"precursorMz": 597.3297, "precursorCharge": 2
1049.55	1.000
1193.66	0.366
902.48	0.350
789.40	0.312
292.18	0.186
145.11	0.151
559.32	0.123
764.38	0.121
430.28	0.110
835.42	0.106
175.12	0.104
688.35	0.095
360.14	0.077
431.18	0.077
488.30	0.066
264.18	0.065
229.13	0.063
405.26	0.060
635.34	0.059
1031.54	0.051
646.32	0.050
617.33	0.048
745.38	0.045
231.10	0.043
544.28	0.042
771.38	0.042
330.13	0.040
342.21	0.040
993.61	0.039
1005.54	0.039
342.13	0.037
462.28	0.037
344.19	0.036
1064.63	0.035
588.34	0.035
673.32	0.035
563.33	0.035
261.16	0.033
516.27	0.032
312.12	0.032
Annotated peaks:
y1 +R: 175.12
y4 +ALA: 430.28
y5 +E: 559.32
y6 +E: 688.35
y7 +T: 789.40
y8 +I: 902.48
b1 +(+144.10)-F: 292.18
b2 +I: 405.26
b4 +TE: 635.34
b5 +E: 764.38
b6 +A: 835.42
y2-NH3: 229.13
y3-NH3: 342.21
y7-H2O: 771.38
b3-H2O: 488.30
b4-H2O: 617.33
a1: 264.18
prec-H2O 2+: 588.34
prec: 1193.66
Top candidate: (+144.10)-FITEEALAR
Estimated confidence: confident, 99%
PTMs: an iTRAQ 4-plex tag on the N-terminus; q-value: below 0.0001; Order not fixed by the main ion series: L7-A8

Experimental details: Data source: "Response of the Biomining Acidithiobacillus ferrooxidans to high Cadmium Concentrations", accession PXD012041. The sample analysed here came from Acidithiobacillus ferrooxidans ATCC 53993. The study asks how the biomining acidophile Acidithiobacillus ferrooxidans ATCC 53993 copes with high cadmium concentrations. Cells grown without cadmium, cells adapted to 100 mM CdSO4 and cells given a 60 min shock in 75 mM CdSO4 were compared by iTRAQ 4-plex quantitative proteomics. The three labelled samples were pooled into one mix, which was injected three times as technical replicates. Sample details: strain: ATCC 53993; material: cells; itraq mix: control (114), adapted to 100 mM CdSO4 (115), 60 min shock in 75 mM CdSO4 (116). The protein sample was treated with trypsin for digestion. Acquisition instrument: TripleTOF 5600.